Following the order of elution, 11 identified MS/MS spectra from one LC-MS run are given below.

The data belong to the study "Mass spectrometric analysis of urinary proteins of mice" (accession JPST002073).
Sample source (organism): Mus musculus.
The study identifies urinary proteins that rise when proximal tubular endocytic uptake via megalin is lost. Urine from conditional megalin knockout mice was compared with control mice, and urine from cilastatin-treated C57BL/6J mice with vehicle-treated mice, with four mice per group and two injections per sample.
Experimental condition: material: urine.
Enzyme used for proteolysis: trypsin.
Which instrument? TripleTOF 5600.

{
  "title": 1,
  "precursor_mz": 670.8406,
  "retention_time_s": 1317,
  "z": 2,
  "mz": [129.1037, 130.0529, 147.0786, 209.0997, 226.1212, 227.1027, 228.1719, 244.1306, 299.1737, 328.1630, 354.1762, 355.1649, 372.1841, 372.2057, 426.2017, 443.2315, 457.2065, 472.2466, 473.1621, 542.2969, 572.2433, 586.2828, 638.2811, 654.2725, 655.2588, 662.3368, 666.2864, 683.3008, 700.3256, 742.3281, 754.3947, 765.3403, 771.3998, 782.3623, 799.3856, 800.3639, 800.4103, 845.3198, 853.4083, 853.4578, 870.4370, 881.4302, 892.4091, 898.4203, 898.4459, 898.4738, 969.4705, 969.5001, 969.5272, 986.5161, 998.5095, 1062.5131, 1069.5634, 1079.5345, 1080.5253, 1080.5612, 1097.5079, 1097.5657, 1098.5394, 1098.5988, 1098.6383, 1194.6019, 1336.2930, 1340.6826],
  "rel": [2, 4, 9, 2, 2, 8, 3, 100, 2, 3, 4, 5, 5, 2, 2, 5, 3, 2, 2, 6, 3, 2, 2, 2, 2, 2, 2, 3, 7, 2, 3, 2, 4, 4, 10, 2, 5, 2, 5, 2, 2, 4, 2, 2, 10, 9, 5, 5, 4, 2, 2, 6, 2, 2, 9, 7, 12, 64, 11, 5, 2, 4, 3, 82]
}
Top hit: VKDENNVVAQPQ [99%]
Peak labels: y1-NH3 (130.0529); y1 (147.0786); y2-H2O (226.1212); y2-NH3 (227.1027); b2 (228.1719); y2 (244.1306); int(VAQ) (299.1737); int(NNV) (328.1630); y3-H2O (354.1762); y3-NH3 (355.1649); y3 (372.1841); y4-NH3 (426.2017); y4 (443.2315); int(ENNV) (457.2065); b4 (472.2466); int(DENN) (473.1621); y5 (542.2969); b5 (586.2828); parent-NH3 2+ (662.3368); b6-NH3 (683.3008); b6 (700.3256); a7 (771.3998); b7-NH3 (782.3623); b7 (799.3856); b8-NH3 (881.4302); b8 (898.4738); b9 (969.5001); y9 (998.5095); a10 (1069.5634); b10-H2O (1079.5345); b10-NH3 (1080.5253); b10 (1097.5657); b11 (1194.6019); parent (1340.6826)

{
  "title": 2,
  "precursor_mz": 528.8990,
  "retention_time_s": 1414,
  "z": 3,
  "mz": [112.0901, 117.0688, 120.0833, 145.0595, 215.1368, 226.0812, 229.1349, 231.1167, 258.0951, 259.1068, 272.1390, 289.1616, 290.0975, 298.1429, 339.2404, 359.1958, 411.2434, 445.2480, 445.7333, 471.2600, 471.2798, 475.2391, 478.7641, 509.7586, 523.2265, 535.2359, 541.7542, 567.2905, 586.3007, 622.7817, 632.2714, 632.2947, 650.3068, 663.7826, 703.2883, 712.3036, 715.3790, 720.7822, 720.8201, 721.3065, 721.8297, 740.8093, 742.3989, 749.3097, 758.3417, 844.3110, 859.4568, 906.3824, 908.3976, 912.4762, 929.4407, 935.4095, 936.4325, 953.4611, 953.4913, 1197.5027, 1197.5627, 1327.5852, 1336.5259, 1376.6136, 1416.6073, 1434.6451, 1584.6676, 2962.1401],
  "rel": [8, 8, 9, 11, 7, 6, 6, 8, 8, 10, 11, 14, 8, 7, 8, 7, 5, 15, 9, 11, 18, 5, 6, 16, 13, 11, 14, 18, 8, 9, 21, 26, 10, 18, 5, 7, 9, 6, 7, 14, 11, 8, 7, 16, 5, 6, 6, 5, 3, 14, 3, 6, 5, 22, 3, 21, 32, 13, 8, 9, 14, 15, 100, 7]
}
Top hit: SGNEDEFRDM(ox)VNR [98%]
Peak labels: immonium F (120.0833); b2 (145.0595); b3 (259.1068); y2-NH3 (272.1390); y2 (289.1616); y8-CH4SO 2+ (509.7586); parent-NH3 3+ (523.2265); y8 2+ (541.7542); y5-H2O (632.2714); y10 2+ (663.7826); y11-NH3 2+ (712.3036); y11 2+ (720.8201); y12-NH3 2+ (740.8093); y6-CH4SO (742.3989); y12 2+ (749.3097); y7-NH3 (936.4325); y7 (953.4611); y11-CH4SO (1376.6136); parent (1584.6676)

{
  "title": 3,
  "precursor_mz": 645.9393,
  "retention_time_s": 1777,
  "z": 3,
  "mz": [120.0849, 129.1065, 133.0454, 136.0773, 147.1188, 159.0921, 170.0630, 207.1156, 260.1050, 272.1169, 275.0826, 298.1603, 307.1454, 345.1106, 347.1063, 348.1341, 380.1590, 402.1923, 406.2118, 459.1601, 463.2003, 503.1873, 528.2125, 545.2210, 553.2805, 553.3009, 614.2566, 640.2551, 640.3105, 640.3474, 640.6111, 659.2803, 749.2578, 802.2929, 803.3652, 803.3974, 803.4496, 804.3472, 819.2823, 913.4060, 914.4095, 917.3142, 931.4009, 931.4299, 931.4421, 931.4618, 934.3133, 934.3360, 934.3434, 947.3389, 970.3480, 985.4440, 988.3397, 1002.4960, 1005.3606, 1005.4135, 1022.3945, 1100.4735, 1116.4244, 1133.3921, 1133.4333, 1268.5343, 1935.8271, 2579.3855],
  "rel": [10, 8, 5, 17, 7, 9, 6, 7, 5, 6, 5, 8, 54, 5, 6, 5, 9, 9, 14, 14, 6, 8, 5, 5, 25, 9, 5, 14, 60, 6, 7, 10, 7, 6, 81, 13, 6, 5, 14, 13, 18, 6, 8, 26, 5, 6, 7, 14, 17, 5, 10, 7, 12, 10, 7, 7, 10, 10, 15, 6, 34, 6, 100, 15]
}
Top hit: WKDDNC(cam)DAQYSFVC(cam)K [99%]
Peak labels: immonium Y (136.0773); immonium W (159.0921); int(VC(cam)) (260.1050); int(NC(cam)) (275.0826); b2-NH3 (298.1603); y2 (307.1454); y6 2+ (402.1923); y3 (406.2118); b7-NH3 2+ (459.1601); b8 2+ (503.1873); b4-NH3 (528.2125); y4 (553.2805); parent-NH3 3+ (640.2551); y5 (640.3105); b5 (659.2803); b6-NH3 (802.2929); y6 (803.3652); y7-NH3 (914.4095); b7-NH3 (917.3142); y7 (931.4299); b7 (934.3360); y8-NH3 (985.4440); b8-NH3 (988.3397); b8 (1005.3606); y9-NH3 (1100.4735); b9-NH3 (1116.4244); b9 (1133.4333)

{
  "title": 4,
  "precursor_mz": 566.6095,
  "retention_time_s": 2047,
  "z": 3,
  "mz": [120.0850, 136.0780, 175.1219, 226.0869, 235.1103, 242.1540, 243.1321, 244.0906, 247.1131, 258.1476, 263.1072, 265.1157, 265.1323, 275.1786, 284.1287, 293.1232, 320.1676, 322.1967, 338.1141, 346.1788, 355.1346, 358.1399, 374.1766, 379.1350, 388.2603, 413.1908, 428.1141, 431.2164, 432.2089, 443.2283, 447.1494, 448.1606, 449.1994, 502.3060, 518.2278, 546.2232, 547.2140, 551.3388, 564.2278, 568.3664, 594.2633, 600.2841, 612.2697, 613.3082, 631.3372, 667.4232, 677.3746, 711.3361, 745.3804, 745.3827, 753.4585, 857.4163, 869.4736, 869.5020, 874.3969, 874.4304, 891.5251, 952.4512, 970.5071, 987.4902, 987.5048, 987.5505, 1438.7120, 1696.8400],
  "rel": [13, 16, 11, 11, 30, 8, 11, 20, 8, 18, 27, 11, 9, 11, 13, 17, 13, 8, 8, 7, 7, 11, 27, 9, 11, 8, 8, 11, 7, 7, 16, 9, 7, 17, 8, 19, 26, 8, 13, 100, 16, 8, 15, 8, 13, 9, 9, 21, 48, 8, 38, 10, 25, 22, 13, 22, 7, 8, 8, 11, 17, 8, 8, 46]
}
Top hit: EYVGYVLENENIQK [99%]
Peak labels: immonium Y (136.0780); y2-NH3 (258.1476); a2 (265.1157); b3-H2O (374.1766); y3 (388.2603); b4 (449.1994); y4 (502.3060); b5-H2O (594.2633); b5 (612.2697); y5 (631.3372); b6 (711.3361); y6 (745.3827); y7-NH3 (857.4163); y7 (874.4304); y8 (987.5048)

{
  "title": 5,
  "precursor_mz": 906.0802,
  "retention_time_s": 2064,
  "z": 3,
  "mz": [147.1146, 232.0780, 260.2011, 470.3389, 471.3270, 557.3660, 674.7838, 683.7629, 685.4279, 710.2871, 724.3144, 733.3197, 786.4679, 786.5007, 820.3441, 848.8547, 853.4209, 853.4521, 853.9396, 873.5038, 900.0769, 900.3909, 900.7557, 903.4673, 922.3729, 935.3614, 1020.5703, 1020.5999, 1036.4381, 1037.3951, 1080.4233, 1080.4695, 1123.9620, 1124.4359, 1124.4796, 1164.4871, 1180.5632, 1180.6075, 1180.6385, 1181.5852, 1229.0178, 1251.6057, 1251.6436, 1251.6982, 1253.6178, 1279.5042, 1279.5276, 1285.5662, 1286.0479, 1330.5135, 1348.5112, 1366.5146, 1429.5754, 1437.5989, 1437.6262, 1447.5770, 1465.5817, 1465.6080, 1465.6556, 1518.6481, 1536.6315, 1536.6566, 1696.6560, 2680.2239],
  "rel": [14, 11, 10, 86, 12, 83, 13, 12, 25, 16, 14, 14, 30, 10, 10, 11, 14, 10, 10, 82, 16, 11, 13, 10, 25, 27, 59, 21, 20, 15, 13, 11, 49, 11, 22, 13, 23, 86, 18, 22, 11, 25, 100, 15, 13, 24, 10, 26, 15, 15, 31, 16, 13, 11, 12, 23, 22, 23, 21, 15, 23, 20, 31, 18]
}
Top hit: TLREC(cam)C(cam)DTQDSVAC(cam)FSTQSPLLK [99%]
Peak labels: y1 (147.1146); y2 (260.2011); y4 (470.3389); y5 (557.3660); b11 2+ (683.7629); y6 (685.4279); b12-H2O 2+ (724.3144); b12 2+ (733.3197); y7 (786.4679); b6 (820.3441); b14 2+ (848.8547); y8 (873.5038); parent-H2O 3+ (900.0769); parent-NH3 3+ (900.3909); b15 2+ (922.3729); b7 (935.3614); y9 (1020.5703); b8 (1036.4381); b18 2+ (1080.4233); b19 2+ (1123.9620); b9 (1164.4871); y10 (1180.6075); b21 2+ (1229.0178); y11 (1251.6436); b10 (1279.5042); b22 2+ (1285.5662); b11-H2O (1348.5112); b11 (1366.5146); b12-H2O (1447.5770); b12 (1465.6080); b13-H2O (1518.6481); b13 (1536.6315); b14 (1696.6560)

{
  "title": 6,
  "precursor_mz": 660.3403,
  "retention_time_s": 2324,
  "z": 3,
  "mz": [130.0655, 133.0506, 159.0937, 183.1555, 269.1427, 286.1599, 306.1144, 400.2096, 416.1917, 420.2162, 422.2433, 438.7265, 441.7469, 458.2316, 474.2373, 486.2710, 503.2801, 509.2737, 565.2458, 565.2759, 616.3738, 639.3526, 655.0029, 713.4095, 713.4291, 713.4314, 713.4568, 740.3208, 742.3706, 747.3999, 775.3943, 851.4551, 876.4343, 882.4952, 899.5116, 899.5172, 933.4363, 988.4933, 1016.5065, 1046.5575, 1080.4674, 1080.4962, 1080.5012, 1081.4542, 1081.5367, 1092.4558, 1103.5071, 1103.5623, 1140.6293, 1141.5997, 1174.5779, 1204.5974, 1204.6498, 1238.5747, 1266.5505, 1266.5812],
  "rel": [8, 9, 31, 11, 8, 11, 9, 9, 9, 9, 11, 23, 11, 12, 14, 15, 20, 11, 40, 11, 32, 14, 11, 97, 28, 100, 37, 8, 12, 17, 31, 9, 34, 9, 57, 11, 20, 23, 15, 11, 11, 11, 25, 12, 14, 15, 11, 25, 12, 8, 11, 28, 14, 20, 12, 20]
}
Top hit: RFTC(cam)PLTGM(ox)WPINTLR [90%]
Peak labels: immonium W (159.0937); int(TGM(ox)) (306.1144); b7 2+ (438.7265); y7-NH3 2+ (441.7469); b8-H2O 2+ (458.2316); y4-NH3 (486.2710); b4 (565.2458); y5 (616.3738); y6 (713.4314); a6 (747.3999); b6 (775.3943); b7 (876.4343); y7-NH3 (882.4952); y7 (899.5116); y8 (1046.5575); b9 (1080.4962); y9 (1103.5623); y10 (1204.5974); a10 (1238.5747); b10 (1266.5812)

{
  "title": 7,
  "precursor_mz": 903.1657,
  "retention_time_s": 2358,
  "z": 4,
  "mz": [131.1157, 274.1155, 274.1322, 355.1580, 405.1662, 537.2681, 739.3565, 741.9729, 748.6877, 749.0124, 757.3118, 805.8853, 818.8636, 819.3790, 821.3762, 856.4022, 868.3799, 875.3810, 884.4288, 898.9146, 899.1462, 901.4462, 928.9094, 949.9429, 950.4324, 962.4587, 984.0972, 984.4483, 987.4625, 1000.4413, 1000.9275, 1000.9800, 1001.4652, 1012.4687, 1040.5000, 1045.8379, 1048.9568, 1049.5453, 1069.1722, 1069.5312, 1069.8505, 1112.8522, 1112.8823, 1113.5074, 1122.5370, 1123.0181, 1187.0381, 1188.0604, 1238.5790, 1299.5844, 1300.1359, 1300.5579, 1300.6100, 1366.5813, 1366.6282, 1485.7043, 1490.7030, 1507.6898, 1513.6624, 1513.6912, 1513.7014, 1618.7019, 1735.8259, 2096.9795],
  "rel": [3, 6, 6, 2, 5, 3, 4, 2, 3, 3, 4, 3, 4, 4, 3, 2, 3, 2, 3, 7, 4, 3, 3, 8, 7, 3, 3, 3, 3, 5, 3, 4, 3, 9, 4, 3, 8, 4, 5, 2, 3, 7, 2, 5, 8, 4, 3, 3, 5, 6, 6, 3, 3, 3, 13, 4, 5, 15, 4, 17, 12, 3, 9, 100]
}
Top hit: LC(cam)MAALSHQPQEFPTYVEPTNDEIC(cam)EAFRR [90%]
Peak labels: b3 (405.1662); y18 3+ (748.6877); b14 2+ (805.8853); y13 2+ (818.8636); y6-NH3 (821.3762); b15 2+ (856.4022); b8 (884.4288); parent-NH3 4+ (898.9146); b16-H2O 2+ (928.9094); y15 2+ (949.9429); b17 2+ (987.4625); b9 (1012.4687); y27 3+ (1069.1722); y28 3+ (1112.8522); y18-H2O 2+ (1113.5074); y18 2+ (1122.5370); y19 2+ (1187.0381); y21 2+ (1299.5844); b12 (1366.6282); a13 (1485.7043); y12 (1507.6898); b13 (1513.6912); y13-H2O (1618.7019); y14 (1735.8259); y17 (2096.9795)

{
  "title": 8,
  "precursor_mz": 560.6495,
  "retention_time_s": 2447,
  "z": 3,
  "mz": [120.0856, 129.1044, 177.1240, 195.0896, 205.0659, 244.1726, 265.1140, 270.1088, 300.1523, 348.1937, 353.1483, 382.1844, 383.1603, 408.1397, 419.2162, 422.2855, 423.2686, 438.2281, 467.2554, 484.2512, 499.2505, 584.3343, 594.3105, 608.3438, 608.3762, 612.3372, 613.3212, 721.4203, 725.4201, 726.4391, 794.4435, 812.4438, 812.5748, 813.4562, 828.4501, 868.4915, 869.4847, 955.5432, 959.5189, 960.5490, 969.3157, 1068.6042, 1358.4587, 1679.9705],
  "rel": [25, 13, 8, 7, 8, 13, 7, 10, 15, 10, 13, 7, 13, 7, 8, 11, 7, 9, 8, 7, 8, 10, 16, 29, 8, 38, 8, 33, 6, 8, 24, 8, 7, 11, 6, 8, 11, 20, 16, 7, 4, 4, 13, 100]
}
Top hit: KPDGTLISFIADFKK [90%]
Peak labels: int(PDG) (270.1088); int(IAD) (300.1523); int(ISF) (348.1937); b5 (499.2505); y5 (608.3438); b6 (612.3372); y6 (721.4203); b7 (725.4201); b8-H2O (794.4435); b8 (812.4438); y7 (868.4915); y8 (955.5432); b9 (959.5189); y9 (1068.6042)

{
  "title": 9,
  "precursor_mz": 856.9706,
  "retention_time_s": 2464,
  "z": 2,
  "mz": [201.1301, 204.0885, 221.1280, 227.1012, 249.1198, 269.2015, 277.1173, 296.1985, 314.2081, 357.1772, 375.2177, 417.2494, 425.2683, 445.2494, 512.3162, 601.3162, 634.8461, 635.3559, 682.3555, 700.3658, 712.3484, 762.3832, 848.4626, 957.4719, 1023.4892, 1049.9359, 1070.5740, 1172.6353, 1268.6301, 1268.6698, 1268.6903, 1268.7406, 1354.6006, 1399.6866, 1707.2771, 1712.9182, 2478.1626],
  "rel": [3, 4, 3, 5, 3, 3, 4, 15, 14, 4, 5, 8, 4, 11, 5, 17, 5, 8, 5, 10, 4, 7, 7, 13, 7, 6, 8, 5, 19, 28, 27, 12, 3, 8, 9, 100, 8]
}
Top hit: ISIMPTIDLQPEVEK [90%]
Peak labels: b3-H2O (296.1985); b3 (314.2081); int(DLQ) (357.1772); y3 (375.2177); a4 (417.2494); b4 (445.2494); y5 (601.3162); y11 2+ (634.8461); y12 2+ (700.3658); y6-NH3 (712.3484); parent-NH3 2+ (848.4626); y8 (957.4719); y9 (1070.5740); y11 (1268.6698); y12 (1399.6866); parent (1712.9182)

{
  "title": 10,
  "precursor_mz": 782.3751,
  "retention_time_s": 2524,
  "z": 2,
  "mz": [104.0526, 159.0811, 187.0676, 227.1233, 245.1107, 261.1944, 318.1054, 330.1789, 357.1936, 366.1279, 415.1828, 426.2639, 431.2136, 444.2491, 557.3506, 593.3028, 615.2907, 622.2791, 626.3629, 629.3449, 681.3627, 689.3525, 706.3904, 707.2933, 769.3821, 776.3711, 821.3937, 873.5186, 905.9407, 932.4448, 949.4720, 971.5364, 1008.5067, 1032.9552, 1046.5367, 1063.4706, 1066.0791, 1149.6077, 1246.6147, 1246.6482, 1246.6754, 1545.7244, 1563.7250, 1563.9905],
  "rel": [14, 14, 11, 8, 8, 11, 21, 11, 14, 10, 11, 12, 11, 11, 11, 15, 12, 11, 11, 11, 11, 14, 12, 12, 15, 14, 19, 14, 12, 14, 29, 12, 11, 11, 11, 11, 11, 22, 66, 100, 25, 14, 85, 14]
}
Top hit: DAMPSLQDLDTMVK [90%]
Peak labels: immonium M (104.0526); a2 (159.0811); b2 (187.0676); y5 (593.3028); b6 (615.2907); y12 2+ (689.3525); y6 (706.3904); y7 (821.3937); y8-NH3 (932.4448); y8 (949.4720); y10 (1149.6077); y11 (1246.6482)

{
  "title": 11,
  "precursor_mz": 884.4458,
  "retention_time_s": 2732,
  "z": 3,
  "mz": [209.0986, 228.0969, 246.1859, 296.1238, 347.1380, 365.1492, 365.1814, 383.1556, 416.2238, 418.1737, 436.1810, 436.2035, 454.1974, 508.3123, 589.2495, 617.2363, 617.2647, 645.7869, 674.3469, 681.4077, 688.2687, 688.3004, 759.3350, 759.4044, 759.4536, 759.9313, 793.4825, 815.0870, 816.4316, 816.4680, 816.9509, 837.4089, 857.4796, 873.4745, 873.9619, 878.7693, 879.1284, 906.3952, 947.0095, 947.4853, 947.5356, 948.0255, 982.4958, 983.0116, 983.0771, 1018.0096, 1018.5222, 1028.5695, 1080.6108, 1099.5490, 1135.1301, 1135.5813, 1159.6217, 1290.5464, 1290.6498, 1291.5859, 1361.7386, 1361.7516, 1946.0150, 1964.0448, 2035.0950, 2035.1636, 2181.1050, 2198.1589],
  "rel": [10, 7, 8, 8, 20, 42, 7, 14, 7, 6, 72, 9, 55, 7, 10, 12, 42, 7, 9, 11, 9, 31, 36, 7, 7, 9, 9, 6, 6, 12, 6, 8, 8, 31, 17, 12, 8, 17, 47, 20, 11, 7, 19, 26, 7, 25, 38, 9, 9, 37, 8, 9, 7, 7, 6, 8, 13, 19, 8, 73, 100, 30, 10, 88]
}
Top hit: (pyro)-QPSSAYAAFNNRPPSTWLTAYVVK [99%]
Peak labels: y2 (246.1859); b3 (296.1238); b4-H2O (365.1492); b4 (383.1556); b5-H2O (436.1810); b5 (454.1974); y4 (508.3123); b6 (617.2647); b12 2+ (645.7869); b7 (688.3004); b8 (759.3350); y7 (793.4825); y22 3+ (815.0870); y15 2+ (873.4745); parent-NH3 3+ (878.7693); b9 (906.3952); y16 2+ (947.0095); y9 (1080.6108); y12 (1361.7516); y17-H2O (1946.0150); y17 (1964.0448); y18 (2035.0950); y19-NH3 (2181.1050); y19 (2198.1589)